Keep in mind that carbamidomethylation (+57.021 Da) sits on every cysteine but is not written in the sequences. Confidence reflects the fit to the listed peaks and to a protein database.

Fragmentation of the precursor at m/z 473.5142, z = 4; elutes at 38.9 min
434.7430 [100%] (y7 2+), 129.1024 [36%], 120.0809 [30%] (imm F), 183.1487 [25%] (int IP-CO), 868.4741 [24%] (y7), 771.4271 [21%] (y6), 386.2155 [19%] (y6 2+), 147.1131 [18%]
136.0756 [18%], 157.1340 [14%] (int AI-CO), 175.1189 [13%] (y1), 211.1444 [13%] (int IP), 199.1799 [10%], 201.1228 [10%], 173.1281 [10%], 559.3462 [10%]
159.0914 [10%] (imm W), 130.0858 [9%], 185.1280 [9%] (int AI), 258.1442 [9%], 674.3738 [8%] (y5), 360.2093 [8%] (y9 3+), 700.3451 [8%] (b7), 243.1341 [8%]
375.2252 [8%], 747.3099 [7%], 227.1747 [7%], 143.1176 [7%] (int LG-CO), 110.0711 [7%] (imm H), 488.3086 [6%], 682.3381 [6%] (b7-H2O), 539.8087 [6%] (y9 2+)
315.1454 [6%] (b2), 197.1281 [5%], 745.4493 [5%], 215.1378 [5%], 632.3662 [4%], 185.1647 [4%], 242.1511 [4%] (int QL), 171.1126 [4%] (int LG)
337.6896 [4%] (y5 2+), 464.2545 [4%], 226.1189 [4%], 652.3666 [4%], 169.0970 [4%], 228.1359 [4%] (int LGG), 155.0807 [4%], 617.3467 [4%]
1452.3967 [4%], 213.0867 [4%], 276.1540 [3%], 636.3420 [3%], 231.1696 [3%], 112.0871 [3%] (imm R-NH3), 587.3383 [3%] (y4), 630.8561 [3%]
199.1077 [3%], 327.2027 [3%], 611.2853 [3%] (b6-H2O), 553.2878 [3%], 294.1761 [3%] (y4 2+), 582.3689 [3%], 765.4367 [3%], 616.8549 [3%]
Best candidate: WQLGGSAIPLPPSHKFR (prob. 99%)
Modified residues: none | Calculated monoisotopic mass: 1890.0264 Da | Precursor mass error: +0.7 ppm | Intensity explained: 59% | Cleavages seen: 8 of 16 | Order not shown by the fragments: W1-Q2, L3-A7, P9-L10, H14-F16

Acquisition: The sample: run type: standard. MS2 fragmentation method: HCD. The peptides are synthetic standards.